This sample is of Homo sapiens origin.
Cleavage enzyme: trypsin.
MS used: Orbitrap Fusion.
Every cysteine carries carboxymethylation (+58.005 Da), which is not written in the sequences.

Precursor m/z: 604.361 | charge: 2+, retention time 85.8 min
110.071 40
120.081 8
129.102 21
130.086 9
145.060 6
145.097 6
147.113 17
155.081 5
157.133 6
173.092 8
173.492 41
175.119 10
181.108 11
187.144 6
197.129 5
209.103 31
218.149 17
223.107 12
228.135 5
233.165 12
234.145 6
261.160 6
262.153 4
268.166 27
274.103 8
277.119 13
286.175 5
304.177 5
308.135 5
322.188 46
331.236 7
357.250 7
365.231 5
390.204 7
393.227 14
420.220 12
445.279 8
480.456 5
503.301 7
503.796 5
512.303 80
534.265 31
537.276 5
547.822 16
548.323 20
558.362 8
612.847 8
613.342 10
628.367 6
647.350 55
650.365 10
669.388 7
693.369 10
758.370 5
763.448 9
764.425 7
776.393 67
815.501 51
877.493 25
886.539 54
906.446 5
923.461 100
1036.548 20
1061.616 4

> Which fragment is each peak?
147.113 y1; 218.149 y2; 331.236 y3; 445.279 y4; 558.362 y5; 815.501 y8; 886.539 y9; 512.303 y10²⁺; 547.822 y11²⁺; 322.188 b3; 393.227 b4; 537.276 b6; 650.365 b7; 763.448 b8; 877.493 b9; 1061.616 b11; 129.102 y1-H2O; 130.086 y1-NH3; 503.301 y10-H2O²⁺; 304.177 b3-H2O; 157.133 a2; 365.231 a4; 145.060 internal-GS; 181.108 internal-AH-CO; 209.103 internal-AH; 228.135 internal-LN; 110.071 immonium H; 548.323 y11²⁺+i

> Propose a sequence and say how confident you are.
IAHAGSLLNLAK (almost certain, 99%)

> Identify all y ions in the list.
y1, y2, y3, y4, y5, y8, y9, y10 and y11.

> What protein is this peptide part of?
Nucleolar protein 58 (NOP58, Q9Y2X3), residues 299 to 310.

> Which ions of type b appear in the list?
b3, b4, b6, b7, b8, b9 and b11.